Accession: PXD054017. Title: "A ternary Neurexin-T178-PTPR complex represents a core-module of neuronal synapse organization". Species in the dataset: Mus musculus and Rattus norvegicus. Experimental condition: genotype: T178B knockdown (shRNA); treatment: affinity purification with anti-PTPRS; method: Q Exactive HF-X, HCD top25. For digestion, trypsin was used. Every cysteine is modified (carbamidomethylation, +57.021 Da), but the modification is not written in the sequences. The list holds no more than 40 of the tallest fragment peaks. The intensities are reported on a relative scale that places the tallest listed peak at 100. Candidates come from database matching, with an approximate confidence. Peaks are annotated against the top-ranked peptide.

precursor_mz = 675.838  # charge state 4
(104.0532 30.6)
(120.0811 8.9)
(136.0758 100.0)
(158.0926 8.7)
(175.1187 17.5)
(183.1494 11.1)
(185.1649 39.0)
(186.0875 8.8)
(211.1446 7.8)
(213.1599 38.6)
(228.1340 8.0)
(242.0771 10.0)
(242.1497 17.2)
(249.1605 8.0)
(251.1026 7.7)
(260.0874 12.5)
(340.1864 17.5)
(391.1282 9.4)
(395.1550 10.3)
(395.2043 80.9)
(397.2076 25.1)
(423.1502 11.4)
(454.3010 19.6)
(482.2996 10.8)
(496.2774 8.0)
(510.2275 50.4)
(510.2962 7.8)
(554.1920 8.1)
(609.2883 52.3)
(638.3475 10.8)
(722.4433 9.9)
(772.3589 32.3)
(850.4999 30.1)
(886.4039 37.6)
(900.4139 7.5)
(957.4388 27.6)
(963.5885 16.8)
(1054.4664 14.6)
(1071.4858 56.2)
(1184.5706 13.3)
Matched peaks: 175.1187 y1 +R, 395.2043 y3 +GY, 510.2275 y4 +D, 609.2883 y5 +V, 772.3589 y6 +Y, 886.4039 y7 +N, 957.4388 y8 +A, 1071.4858 y9 +N, 1184.5706 y10 +I, 213.1599 b2 +VI, 454.3010 b4 +LQ, 850.4999 b8, 963.5885 b9 +I, 158.0926 y1-NH3, 1054.4664 y9-NH3, 185.1649 a2, 183.1494 PL-CO internal, 186.0875 NA internal, 211.1446 PL internal, 228.1340 IN internal, 242.0771 GSD-H2O internal, 242.1497 LQ internal, 260.0874 GSD internal, 340.1864 PLE internal, 391.1282 MGSD internal, 397.2076 PLEG internal, 423.1502 GSDY internal, 104.0532 immonium M, 136.0758 immonium Y
Assignment: VILQPLEGIMGSDYINANYVDGYR, 99%
Calculated monoisotopic mass: 2699.3265 Da; Intensity explained: 89%; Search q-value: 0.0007